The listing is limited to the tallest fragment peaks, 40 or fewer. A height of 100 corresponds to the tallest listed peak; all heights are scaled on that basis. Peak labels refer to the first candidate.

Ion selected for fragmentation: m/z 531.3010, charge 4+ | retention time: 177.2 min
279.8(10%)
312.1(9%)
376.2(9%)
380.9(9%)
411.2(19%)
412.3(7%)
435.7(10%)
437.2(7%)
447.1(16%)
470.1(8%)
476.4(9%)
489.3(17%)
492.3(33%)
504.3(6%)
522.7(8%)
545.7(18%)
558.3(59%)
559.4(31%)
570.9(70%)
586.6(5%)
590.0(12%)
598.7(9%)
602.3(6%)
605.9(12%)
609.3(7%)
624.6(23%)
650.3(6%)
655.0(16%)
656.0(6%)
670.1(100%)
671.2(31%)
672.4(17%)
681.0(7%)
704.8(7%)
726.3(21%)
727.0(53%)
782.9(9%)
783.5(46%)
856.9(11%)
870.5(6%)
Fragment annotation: y2 at 312.1, y3 at 411.2, y4 at 558.3, y4^2 at 279.8, y9^2 at 586.6, y10^2 at 655.0, y10^3 at 437.2, y11^2 at 704.8, y11^3 at 470.1, y13^3 at 545.7, b3 at 489.3, b4 at 602.3, b7^2 at 476.4, b9^2 at 590.0, b10^2 at 670.1, b11^2 at 726.3, b12^2 at 782.9, b13^2 at 856.9, y3 isotope at 412.3
Best candidate: (+229.16)-SGDLLVHLNC(+57.02)LLFVHR
Confidence in the match: 99%
Mods: a TMT 6/10/11-plex tag on the N-terminus and carbamidomethylation on C10 | Calculated mass: 2121.1720 Da | Error: +1.4 ppm | Share of listed intensity explained: 46% | Source protein: Centromere protein W (CENPW, Q5EE01) | Residues: 38-53 | Species: Homo sapiens | Measured neutral mass: 2121.175 Da

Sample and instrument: Biological source: Homo sapiens. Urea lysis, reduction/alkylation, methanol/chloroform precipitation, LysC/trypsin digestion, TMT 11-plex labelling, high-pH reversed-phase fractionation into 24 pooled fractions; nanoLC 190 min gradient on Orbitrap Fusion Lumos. Experimental condition: run type: fraction series; strain: Jurkat; material: cells; health: T-cell acute lymphoblastic leukemia cell line; time: 4 hours; tmt channels: vehicle (DMSO) x3, ALV1 1 µM, ALV2 1 µM; fraction: 6. Digestion protease: trypsin. Spectra were recorded on Orbitrap Fusion Lumos using CID fragmentation. Fragment masses are of low resolution, good to about 0.5 m/z.